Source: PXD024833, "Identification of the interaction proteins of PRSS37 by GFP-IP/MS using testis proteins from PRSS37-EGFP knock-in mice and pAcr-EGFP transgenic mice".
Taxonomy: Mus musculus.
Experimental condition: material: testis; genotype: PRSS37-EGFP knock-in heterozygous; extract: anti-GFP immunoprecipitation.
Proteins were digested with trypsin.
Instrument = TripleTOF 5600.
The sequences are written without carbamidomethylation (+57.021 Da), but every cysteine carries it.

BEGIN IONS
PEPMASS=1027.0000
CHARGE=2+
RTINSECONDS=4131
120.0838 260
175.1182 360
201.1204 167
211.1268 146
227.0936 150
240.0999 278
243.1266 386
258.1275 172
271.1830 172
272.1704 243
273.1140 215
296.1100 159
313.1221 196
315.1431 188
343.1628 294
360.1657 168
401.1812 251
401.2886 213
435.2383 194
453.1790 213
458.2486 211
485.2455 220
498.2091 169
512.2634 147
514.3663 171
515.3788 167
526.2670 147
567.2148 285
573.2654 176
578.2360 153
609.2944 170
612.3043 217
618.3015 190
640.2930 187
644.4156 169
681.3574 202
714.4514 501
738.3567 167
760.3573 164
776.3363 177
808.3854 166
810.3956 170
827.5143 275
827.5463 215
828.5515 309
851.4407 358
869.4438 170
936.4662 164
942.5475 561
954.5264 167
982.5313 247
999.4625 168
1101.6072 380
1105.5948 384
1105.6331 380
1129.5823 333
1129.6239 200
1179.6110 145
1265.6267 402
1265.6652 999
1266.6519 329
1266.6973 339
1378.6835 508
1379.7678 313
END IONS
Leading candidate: SGQQNCLCYDLAELLLR (confidence 99%)
PTMs: only the fixed ones | Error: +4.2 ppm | Intensity explained: 25% | Bond coverage: 10 of 16 | Taxon: Mus musculus | Neutral mass: 2051.985 Da
Explained peaks:
175.1182 → y1
273.1140 → b3
401.1812 → b4
401.2886 → y3
514.3663 → y4
681.3574 → y11-NH3++
714.4514 → y6
827.5463 → y7
942.5475 → y8
1105.6331 → y9
1265.6652 → y10